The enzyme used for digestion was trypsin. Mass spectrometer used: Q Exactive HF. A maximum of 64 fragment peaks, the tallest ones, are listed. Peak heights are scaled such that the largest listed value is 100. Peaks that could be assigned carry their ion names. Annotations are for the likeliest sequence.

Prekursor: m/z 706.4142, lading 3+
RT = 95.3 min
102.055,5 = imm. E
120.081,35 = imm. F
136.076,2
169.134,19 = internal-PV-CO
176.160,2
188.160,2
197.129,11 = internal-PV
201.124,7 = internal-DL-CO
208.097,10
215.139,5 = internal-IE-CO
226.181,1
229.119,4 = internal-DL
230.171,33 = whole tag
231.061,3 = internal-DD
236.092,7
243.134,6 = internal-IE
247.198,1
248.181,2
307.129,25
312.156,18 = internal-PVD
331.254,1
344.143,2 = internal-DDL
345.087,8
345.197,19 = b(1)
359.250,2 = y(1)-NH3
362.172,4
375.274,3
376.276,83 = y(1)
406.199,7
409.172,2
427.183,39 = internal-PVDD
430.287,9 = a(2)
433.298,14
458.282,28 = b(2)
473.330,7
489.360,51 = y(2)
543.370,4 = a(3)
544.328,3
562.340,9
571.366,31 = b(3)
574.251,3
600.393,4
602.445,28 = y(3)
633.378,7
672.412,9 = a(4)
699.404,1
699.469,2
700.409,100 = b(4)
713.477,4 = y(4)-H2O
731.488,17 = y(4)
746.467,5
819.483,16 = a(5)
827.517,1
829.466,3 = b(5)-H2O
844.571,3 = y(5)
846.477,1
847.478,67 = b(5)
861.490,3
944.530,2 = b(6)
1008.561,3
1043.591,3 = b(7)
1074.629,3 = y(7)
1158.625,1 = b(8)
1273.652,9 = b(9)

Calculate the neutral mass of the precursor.
(m/z − 1.00728) × 3 = 2116.221 Da.

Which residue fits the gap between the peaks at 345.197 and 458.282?
The spacing of 113.085 matches leucine or isoleucine (L/I), whose residue mass is 113.084.

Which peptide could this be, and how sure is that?
(+229.16)-DLIEFPVDDLELLK(+229.16)
Est. probability: 99%

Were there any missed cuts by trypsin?
No site was missed.

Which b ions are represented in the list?
b1, b2, b3, b4, b5, b6, b7, b8 and b9.

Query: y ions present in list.
y1, y2, y3, y4, y5 and y7.

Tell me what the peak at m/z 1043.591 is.
At m/z 1043.591 the ion is b(7), which denotes the first 7 residues (DLIEFPV), charge 1+.